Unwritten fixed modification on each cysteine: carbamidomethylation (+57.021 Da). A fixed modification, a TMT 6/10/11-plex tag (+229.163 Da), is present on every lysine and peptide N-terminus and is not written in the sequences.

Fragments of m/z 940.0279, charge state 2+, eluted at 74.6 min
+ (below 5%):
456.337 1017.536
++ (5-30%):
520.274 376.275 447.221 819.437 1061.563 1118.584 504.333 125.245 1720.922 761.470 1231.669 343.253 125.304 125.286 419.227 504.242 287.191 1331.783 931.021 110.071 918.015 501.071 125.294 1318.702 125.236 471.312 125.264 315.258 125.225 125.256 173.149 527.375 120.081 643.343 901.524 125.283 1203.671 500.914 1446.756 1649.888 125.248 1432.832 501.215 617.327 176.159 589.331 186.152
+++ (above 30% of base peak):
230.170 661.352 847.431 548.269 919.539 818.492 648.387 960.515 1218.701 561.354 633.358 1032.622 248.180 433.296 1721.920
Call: GCTIWLTGLSGAGK [99%]
Modified residues: only the fixed ones
Molecular formula: C78[13C]8H141N19[15N]2O23S
Mass error: -1.4 ppm
Intensity explained: 77%
Bonds covered: 13 of 13
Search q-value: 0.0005
Protein match: 3'-phosphoadenosine 5'-phosphosulfate synthase 2a (LOC115559783, A0A8C5AM64)
Neutral mass: 1878.041 Da
Peak annotations:
whole tag: 230.170
b(1): 287.191
y(1): 376.275
a(2): 419.227
y(2): 433.296
b(2): 447.221
y(3): 504.333
a(3): 520.274
b(3): 548.269
y(4): 561.354
a(4): 633.358
b(4)-H2O: 643.343
y(5): 648.387
b(4): 661.352
y(6): 761.470
y(7): 818.492
a(5): 819.437
b(5): 847.431
y(8)-H2O: 901.524
y(8): 919.539
prec-H2O++: 931.021
b(6): 960.515
y(9): 1032.622
b(7): 1061.563
b(8): 1118.584
a(9): 1203.671
y(10): 1218.701
b(9): 1231.669
b(10): 1318.702
y(11): 1331.783
y(12): 1432.832
b(12): 1446.756

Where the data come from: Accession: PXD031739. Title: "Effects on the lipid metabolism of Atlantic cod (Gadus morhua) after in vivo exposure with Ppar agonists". Organism(s): Gadus morhua. Enzymatic digestion was performed using trypsin. Acquisition: HCD on Q Exactive.